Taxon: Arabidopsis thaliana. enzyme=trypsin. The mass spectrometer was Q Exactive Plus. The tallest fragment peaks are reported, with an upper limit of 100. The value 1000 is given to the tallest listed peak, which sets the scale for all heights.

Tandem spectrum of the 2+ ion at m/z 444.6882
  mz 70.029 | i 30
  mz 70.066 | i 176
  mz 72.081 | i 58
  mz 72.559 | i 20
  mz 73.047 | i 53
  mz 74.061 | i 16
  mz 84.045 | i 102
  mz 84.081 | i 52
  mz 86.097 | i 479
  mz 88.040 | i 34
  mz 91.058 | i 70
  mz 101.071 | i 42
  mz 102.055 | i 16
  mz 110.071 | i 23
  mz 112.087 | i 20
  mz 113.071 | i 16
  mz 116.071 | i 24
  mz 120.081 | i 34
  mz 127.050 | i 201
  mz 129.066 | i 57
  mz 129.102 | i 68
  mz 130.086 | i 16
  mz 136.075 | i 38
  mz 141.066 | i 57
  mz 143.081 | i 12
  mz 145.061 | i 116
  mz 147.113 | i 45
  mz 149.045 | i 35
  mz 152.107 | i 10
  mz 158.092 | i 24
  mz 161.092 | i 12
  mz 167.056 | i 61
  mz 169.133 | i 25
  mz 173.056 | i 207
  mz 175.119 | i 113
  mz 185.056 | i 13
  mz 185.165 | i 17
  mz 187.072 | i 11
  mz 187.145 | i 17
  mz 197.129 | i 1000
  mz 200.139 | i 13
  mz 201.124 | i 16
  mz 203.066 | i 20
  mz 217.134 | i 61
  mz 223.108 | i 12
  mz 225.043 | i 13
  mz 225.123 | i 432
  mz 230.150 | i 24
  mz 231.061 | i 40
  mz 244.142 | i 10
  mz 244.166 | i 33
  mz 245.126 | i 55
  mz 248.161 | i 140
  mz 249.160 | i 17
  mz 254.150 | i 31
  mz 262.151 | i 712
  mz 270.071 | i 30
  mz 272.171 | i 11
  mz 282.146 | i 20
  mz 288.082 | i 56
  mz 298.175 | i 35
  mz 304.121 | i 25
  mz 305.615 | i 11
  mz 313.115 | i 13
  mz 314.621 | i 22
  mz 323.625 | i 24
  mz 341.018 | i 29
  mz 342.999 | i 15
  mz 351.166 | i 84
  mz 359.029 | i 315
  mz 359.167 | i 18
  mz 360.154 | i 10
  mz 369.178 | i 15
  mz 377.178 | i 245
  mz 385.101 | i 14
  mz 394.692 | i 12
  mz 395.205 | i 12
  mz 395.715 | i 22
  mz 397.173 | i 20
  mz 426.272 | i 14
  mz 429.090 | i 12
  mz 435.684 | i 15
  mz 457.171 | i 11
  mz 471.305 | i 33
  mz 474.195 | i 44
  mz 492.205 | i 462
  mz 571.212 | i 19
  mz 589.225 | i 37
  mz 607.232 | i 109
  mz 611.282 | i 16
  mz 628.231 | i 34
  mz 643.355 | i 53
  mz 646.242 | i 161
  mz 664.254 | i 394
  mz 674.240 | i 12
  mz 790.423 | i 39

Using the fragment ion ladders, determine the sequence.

The precursor ion (m/z 444.6882, charge 2+) has a neutral mass of 887.362 Da.

y fragments, read from the C-terminus, starting with one water and one proton (19.018):
y1 175.119: +156.101 = R
y2 262.151: +87.032 = S
y3 377.178: +115.027 = D
y4 492.205: +115.027 = D
y5 607.232: +115.027 = D
y6 664.254: +57.022 = G
MH+ minus the last y ion: 224.12 = a gap of unknown composition

Series: b; read from: N-terminus; start: a proton (1.007):
b(n) 225.123: +224.116 = a gap of unknown composition
b(n) 282.146: +57.023 = G
b(n) 397.173: +115.027 = D

These steps get as far as (224.116 Da)GDDDSR, leaving the gaps open.

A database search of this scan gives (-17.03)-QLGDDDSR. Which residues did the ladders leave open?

(-17.03)-QL weighs 224.116, for the gap of 224.116.
Total: 887.362 Da calculated, 887.362 Da from the precursor.

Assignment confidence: confident, 99%
Explained peaks: 175.12 -> y(1) | 262.15 -> y(2) | 377.18 -> y(3) | 492.21 -> y(4) | 607.23 -> y(5) | 304.12 -> y(5)^2 | 664.25 -> y(6) | 225.12 -> b(2) | 282.15 -> b(3) | 397.17 -> b(4) | 158.09 -> y(1)-NH3 | 244.14 -> y(2)-H2O | 245.13 -> y(2)-NH3 | 359.17 -> y(3)-H2O | 360.15 -> y(3)-NH3 | 474.20 -> y(4)-H2O | 589.23 -> y(5)-H2O | 646.24 -> y(6)-H2O | 323.63 -> y(6)-H2O^2 | 84.05 -> a(1) | 197.13 -> a(2) | 254.15 -> a(3) | 369.18 -> a(4) | 435.68 -> p-H2O^2 | 145.06 -> GD-CO internal | 173.06 -> GD internal | 185.06 -> DS-H2O internal | 203.07 -> DS internal | 231.06 -> DD internal | 288.08 -> GDD internal | 86.10 -> imm(L/I) | 88.04 -> imm(D) | 101.07 -> imm(Q) | 112.09 -> imm(R-NH3)